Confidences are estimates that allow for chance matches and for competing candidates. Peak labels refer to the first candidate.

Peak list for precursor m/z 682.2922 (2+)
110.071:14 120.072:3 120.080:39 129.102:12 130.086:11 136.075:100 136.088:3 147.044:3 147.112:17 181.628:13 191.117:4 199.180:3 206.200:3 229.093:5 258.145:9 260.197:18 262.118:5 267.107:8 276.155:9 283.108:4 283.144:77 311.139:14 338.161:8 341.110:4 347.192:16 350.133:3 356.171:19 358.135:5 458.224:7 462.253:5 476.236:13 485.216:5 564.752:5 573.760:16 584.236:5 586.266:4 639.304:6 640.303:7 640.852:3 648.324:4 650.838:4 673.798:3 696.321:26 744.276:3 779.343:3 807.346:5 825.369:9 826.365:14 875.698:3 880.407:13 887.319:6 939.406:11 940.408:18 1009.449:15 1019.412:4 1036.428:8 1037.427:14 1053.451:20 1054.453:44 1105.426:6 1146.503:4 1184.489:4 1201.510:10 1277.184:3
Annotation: 147.11 (y1 +K), 276.16 (y2 +E), 347.19 (y3 +A), 476.24 (y4 +E), 639.30 (y5 +Y), 696.32 (y6 +G), 825.37 (y7 +E), 939.41 (y8 +N), 1053.45 (y9 +N), 311.14 (b2 +YF), 129.10 (y1-H2O), 130.09 (y1-NH3), 258.15 (y2-H2O), 458.22 (y4-H2O), 807.35 (y7-H2O), 1036.43 (y9-NH3), 283.14 (a2), 229.09 (int. NN), 262.12 (int. FN), 350.13 (int. EGY), 358.14 (int. NNE), 120.08 (F immonium), 136.08 (Y immonium)
Ranked matches:
1. YFNNEGYEAEK: 99%
Chemical formula: C61H82N14O22
Mass error: -2.2 ppm
Intensity explained: 56%
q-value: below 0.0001
Precursor neutral mass: 1362.570 Da

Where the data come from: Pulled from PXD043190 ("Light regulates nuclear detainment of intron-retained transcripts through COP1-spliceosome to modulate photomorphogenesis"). The sample was sourced from Arabidopsis thaliana. Sample details: genotype: DCS2 overexpression (YFP tag); treatment: immunoprecipitation bait DCS2 (YFP tag). Cleavage enzyme: trypsin. MS2 spectra: HCD, acquired on Orbitrap Fusion.